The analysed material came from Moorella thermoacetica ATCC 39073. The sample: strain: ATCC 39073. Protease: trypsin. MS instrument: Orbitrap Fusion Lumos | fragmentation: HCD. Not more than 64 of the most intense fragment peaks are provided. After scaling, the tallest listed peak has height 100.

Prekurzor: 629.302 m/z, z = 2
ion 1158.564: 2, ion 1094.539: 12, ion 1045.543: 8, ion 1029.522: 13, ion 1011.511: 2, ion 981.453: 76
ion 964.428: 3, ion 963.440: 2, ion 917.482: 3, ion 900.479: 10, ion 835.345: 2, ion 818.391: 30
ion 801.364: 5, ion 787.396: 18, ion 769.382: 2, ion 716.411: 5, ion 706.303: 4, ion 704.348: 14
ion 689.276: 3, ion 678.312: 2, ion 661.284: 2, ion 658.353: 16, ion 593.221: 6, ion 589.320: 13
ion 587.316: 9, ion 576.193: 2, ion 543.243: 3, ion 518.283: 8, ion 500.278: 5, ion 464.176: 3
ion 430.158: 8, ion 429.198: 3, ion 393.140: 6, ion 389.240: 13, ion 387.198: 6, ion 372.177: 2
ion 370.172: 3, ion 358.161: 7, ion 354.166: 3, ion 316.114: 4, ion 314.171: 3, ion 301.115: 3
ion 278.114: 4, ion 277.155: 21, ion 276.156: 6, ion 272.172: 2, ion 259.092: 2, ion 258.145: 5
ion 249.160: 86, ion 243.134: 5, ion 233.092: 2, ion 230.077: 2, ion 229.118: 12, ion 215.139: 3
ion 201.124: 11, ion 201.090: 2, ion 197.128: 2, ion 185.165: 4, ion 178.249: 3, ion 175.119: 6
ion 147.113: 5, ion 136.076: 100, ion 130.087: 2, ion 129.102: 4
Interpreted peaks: 147.113 is y1; 276.156 is y2; 389.240 is y3; 518.283 is y4; 589.320 is y5; 704.348 is y6; 818.391 is y7; 981.453 is y8; 1094.539 is y9; 277.155 is b2; 129.102 is y1-H2O; 130.087 is y1-NH3; 258.145 is y2-H2O; 801.364 is y7-NH3; 963.440 is y8-H2O; 249.160 is a2; 215.139 is int. EL-CO; 230.077 is int. ND; 243.134 is int. EL; 278.114 is int. YN; 301.115 is int. NDA; 314.171 is int. AEL; 316.114 is int. DAE; 354.166 is int. ELE-H2O; 372.177 is int. ELE; 393.140 is int. YND; 429.198 is int. DAEL; 430.158 is int. NDAE; 464.176 is int. YNDA; 136.076 is imm(Y)
Candidate sequences:
#1 YLYNDAELEK, very high, 99%
Mods: none; Elemental formula: C57H84N12O20; Monoisotopic mass: 1256.5925 Da; Explained intensity: 71%; Bond coverage: 9 of 9; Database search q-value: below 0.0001; Residues the ladder does not order: none